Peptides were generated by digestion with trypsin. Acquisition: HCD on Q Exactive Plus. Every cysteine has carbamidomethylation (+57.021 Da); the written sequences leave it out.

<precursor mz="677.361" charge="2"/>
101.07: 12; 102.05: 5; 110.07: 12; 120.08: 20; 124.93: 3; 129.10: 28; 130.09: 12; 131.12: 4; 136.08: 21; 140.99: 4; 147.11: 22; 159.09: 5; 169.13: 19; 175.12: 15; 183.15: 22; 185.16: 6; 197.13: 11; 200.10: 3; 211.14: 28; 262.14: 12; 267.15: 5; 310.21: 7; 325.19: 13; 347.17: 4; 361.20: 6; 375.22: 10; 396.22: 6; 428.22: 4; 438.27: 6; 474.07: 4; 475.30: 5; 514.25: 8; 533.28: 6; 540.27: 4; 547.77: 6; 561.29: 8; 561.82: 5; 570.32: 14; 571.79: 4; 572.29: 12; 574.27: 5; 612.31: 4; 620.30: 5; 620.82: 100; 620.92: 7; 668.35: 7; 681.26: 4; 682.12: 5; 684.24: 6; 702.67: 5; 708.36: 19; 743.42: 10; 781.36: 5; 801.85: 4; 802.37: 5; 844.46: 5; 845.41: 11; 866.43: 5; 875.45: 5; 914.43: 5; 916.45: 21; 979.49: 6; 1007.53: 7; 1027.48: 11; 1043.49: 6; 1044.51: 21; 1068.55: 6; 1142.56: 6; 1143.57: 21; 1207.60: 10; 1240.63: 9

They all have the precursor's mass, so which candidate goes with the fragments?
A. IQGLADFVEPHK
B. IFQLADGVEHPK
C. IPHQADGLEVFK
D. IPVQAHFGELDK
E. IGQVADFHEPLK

IPVQAHFGELDK, candidate D. For the b and y ions, the match counts are 5 for A, 5 for B, 7 for C, 17 for D and 5 for E.

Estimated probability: 99%
Labelled peaks:
ion	m/z
y1	147.11
y2	262.14
y3	375.22
y5	561.29
y6	708.36
y7	845.41
y8	916.45
y9	1044.51
y10	1143.57
y10(2+)	572.29
y11	1240.63
y11(2+)	620.82
b2	211.14
b3	310.21
b4	438.27
b9	979.49
b11	1207.60
y1-18	129.10
y1-17	130.09
y9-17	1027.48
y9-17(2+)	514.25
y11-17(2+)	612.31
a2	183.15
parent-18(2+)	668.35
int. PV-28	169.13
int. PV	197.13
int. QA	200.10
int. PVQ	325.19
int. PVQA	396.22
int. PVQAH	533.28
imm. Q	101.07
imm. E	102.05
imm. H	110.07
imm. F	120.08